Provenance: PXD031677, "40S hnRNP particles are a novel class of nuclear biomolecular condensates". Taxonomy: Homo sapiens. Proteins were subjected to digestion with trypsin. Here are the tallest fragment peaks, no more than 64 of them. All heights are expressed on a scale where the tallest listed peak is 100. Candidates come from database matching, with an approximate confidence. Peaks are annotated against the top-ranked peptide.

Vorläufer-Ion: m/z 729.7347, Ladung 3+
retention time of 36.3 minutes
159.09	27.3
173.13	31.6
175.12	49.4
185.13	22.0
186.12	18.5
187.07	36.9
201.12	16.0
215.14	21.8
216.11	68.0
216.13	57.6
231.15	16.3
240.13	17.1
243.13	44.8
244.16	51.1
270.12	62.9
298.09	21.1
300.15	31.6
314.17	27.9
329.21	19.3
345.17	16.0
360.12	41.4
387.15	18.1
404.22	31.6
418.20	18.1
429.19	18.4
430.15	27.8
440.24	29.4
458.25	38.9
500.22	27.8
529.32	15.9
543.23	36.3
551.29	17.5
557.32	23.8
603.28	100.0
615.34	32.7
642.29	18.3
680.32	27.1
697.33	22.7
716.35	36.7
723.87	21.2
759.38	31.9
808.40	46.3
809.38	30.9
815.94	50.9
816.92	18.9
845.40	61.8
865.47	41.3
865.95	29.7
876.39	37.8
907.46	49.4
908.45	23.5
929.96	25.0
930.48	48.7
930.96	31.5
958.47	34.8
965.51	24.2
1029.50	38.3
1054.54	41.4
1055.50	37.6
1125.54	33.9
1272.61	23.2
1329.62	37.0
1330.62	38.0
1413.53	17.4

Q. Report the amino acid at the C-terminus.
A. Residue: asparagine (N).

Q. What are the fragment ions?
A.
173.13	a2
201.12	b2
270.12	y2
329.21	b3
430.15	y3
440.24	b4-18
458.25	b4
543.23	y4
557.32	b5
642.29	y5
723.87	y12^2
759.38	y13^2
815.94	y14^2
865.47	y15^2
876.39	y7
929.96	y16^2

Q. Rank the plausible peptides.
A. ISKEVLAGRPLFPHVLC(cam)HN (secure, 99%)

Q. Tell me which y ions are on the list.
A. y2, y3, y4, y5, y7, y12, y13, y14, y15 and y16.